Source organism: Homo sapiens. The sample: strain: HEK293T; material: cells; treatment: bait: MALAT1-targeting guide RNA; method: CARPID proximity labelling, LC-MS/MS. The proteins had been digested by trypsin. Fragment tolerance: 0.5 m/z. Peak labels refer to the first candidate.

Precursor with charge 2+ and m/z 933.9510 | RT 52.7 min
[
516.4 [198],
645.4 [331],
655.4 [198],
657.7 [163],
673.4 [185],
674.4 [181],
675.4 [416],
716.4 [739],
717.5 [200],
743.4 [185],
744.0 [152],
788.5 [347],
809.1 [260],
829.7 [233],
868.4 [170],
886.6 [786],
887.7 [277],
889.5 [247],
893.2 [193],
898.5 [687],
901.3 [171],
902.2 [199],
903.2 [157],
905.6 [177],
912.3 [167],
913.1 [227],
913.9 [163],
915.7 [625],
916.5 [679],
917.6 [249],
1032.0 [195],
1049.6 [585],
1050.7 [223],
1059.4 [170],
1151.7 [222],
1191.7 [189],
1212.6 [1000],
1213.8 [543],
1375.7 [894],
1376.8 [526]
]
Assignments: 516.4 = y4, 645.4 = y5, 716.4 = y6, 829.7 = y7, 886.6 = y8, 1049.6 = y9, 1212.6 = y10, 1375.7 = y11, 809.1 = y13++, 655.4 = b5, 1151.7 = b9, 717.5 = y6 13C, 887.7 = y8 13C, 1050.7 = y9 13C, 1213.8 = y10 13C, 1376.8 = y11 13C
Suggested sequence: YSLQYYM(diox)GLAEELVR - 0.90
Mods: dioxidation on M7
Formula: C84H127N19O27S
Monoisotopic mass: 1865.8870 Da
Precursor mass error: +0.3 ppm
Matched intensity: 53%
Bond coverage: 9 of 14
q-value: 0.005
From protein: Pyruvate carboxylase, mitochondrial (PC, P11498)
Taxon: Homo sapiens
Order not fixed by the main ion series: Y1-S2, L3-Q4, E12-R15